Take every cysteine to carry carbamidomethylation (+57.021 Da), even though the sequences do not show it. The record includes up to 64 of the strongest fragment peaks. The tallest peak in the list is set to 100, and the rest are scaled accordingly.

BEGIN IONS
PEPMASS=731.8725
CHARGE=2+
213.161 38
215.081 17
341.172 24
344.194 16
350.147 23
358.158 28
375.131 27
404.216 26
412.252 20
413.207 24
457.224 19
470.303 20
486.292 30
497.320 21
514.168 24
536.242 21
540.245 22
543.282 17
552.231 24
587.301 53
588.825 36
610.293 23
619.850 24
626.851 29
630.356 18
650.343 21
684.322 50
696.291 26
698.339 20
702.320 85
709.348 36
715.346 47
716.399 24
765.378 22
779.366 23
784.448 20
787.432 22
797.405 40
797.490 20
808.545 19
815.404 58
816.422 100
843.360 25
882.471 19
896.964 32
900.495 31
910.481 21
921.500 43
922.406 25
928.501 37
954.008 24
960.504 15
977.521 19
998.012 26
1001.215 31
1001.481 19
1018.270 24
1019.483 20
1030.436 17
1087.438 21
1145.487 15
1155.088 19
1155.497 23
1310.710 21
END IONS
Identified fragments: y4 = 404.216, b6 = 587.301, b7 +D = 702.320, b8 +L = 815.404, b9 +I = 928.501, b7-H2O = 684.322, b8-H2O = 797.405, b9-H2O = 910.481, a9 = 900.495, internal EDL = 358.158, internal VEDL = 457.224
Sequences that fit:
1. SGLTVEDLIMTGIN [more likely than not, 75%]
Observed mass: 1461.730 Da

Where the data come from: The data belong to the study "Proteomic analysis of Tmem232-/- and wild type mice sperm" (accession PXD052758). Sample organism: Mus musculus. Conditions of this sample: material: sperm from caudal epididymis; time: 8 weeks old; multiplexed genotypes: Tmem232 knockout and wild type. Peptides were produced with trypsin as the protease. Note that the instrument was timsTOF Pro. The peak lists were processed by MaxQuant, which moves fragments of known charge to their 1+ m/z.